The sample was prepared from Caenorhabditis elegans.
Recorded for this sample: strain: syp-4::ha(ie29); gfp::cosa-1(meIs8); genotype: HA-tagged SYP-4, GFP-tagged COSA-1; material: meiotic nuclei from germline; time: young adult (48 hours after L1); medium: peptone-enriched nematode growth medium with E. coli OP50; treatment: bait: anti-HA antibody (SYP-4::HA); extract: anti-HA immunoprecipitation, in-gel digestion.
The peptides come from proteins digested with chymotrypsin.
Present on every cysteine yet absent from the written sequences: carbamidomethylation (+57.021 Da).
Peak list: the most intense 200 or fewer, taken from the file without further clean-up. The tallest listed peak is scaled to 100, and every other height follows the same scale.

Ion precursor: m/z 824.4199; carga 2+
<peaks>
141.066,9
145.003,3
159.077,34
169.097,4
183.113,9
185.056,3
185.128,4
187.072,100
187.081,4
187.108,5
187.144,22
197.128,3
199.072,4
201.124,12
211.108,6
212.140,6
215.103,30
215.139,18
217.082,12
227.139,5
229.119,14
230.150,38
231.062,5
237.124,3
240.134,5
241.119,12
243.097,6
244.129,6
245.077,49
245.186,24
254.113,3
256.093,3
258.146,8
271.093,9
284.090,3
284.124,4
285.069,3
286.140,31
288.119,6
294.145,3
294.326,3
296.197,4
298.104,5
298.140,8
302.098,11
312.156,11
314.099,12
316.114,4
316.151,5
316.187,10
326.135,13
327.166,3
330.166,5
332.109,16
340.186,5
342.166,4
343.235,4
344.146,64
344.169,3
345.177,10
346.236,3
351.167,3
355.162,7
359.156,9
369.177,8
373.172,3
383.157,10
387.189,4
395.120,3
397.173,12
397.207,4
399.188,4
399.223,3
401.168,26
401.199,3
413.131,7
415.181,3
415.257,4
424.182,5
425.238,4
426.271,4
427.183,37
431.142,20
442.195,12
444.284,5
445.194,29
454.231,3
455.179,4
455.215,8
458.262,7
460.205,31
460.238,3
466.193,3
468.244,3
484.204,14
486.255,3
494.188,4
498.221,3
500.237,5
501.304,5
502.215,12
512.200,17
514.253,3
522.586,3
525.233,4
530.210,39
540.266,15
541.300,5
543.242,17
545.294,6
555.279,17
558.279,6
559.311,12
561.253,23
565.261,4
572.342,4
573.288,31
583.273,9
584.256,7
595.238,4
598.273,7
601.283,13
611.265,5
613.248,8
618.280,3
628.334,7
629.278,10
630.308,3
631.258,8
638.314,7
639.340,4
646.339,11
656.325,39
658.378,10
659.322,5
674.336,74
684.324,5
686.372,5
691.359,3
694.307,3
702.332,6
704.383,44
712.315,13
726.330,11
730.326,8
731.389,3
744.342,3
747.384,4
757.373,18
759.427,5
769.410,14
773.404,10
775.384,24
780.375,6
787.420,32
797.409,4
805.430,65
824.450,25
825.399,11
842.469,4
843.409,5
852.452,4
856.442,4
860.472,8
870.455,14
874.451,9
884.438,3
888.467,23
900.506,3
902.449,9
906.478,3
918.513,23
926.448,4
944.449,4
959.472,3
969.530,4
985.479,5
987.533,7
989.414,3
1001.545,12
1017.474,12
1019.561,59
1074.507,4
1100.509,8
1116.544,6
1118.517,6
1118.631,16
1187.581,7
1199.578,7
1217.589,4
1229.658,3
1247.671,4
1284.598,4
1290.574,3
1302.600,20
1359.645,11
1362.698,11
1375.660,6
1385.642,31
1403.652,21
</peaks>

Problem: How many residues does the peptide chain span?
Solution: The peptide is 15 residues long.

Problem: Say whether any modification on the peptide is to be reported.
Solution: No modifications to list.

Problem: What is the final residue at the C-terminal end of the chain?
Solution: L/I (leucine or isoleucine).

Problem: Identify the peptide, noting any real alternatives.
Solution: GEVDEVTITKDDTLL
Est. probability: 99%
Alternative assignments: none

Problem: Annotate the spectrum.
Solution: 159.077: a2, 187.072: b2, 245.186: y2, 258.146: a3, 286.140: b3, 312.156: int. EVT-H2O, 314.099: int. DDT-H2O, 316.187: int. TIT, 326.135: int. EVD-H2O, 327.166: int. TKD-H2O, 330.166: int. EVT, 332.109: int. DDT, 343.235: int. ITK, 344.146: int. EVD, 345.177: int. TKD, 346.236: y3, 359.156: int. KDD, 373.172: a4, 383.157: b4-H2O, 401.168: b4, 415.257: int. VTIT, 444.284: int. TITK, 445.194: int. DEVT, 458.262: int. ITKD, 460.205: int. TKDD, 502.215: a5, 512.200: b5-H2O, 530.210: b5, 558.279: y5-H2O, 601.283: a6, 611.265: b6-H2O, 629.278: b6, 686.372: y6-H2O, 702.332: b13++, 704.383: y6, 712.315: b7-H2O, 730.326: b7, 731.389: y13++, 787.420: y7-H2O, 805.430: y7, 843.409: b8, 900.506: y8-H2O, 918.513: y8, 926.448: b9-H2O, 1001.545: y9-H2O, 1019.561: y9, 1118.631: y10, 1187.581: b11, 1229.658: y11-H2O, 1247.671: y11, 1284.598: b12-H2O, 1302.600: b12, 1362.698: y12, 1375.660: a13, 1385.642: b13-H2O, 1403.652: b13

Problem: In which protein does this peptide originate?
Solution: Chaperonin homolog Hsp-60, mitochondrial (hsp-60, P50140), residues 334 to 348 (not unique: other genes encoding it, 1).

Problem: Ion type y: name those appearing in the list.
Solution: y2, y3, y6, y7, y8, y9, y10, y11, y12 and y13.

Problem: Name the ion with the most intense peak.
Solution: The m/z 187.072 peak is b2, meaning the first 2 residues (GE), charge 1+.